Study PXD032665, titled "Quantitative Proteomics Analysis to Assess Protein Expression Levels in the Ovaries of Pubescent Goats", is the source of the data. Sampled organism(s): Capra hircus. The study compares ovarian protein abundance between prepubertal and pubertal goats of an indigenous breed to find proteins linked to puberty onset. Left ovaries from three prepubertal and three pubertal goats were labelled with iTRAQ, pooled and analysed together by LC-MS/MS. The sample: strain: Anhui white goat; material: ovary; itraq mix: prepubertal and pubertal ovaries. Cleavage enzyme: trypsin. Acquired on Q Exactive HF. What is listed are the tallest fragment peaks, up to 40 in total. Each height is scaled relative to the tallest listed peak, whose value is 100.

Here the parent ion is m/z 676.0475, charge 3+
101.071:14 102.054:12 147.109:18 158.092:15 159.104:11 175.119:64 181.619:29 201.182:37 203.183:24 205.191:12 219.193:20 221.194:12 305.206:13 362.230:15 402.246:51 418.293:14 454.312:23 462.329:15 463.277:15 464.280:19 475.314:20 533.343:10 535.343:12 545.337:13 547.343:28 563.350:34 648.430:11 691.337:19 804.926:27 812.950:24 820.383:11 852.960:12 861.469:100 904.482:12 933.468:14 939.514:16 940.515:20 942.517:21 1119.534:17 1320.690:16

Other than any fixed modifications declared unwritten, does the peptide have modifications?
Yes, an iTRAQ 8-plex tag on the N-terminus, an iTRAQ 8-plex tag on K2 and carbamidomethylation on E4.

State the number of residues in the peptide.
Its length is 12 residues.

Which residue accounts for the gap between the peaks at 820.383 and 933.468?
The distance between the peaks is 113.085, which fits the residue mass of leucine or isoleucine (L/I), 113.084.

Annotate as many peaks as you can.
175.119 = y1 | 402.246 = y3 | 691.337 = y6 | 820.383 = y7 | 933.468 = y8 | 1119.534 = y9 | 804.926 = y11++ | 418.293 = b1 | 454.312 = b3++ | 547.343 = b4++ | 812.950 = b9++ | 158.092 = y1-NH3 | 101.071 = imm(Q) | 102.054 = imm(E)

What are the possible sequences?
1. [iTRAQ8plex]-LK[iTRAQ8plex]GE[Carbamidomethyl]LESSDQVR | 85%